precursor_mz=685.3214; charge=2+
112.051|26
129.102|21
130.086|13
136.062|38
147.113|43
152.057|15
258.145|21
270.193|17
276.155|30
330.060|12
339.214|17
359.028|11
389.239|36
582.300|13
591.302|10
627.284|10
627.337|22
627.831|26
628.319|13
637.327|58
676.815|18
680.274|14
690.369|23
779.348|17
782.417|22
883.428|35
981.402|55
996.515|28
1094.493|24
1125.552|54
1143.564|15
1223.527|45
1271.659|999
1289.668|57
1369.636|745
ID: RLS(ph)QDVSDLEK (0.99)
Chemical formula: C53H93N16O24P | Calculated mass: 1368.6286 Da | Precursor mass error: -0.3 ppm | Share of listed intensity explained: 49% | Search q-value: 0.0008 | Organism: Exaiptasia diaphana | Precursor neutral mass: 1368.628 Da | Residues whose order the peaks leave open: R1-L2, S3-D5, S7-D8
Explained peaks: y1-H2O = 129.102; y1-NH3 = 130.086; y1 = 147.113; y2-H2O = 258.145; b2 = 270.193; y2 = 276.155; b3-H3PO4 = 339.214; y3 = 389.239; b5-H3PO4 = 582.300; y5 = 591.302; parent-NH3++ = 676.815; b5 = 680.274; y6 = 690.369; b6 = 779.348; b8-H3PO4 = 883.428; b8 = 981.402; b9-H3PO4 = 996.515; b9 = 1094.493; b10-H3PO4 = 1125.552; b10 = 1223.527; parent = 1369.636

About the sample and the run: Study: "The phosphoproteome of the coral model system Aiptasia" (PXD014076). In terms of species, the sample is from Exaiptasia diaphana. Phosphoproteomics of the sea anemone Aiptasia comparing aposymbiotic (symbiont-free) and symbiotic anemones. Sample conditions: material: whole anemones; extract: TiO2 phosphopeptide enrichment after high pH fractionation. The protease here was trypsin. The peak lists were processed by MaxQuant, which moves fragments of known charge to their 1+ m/z.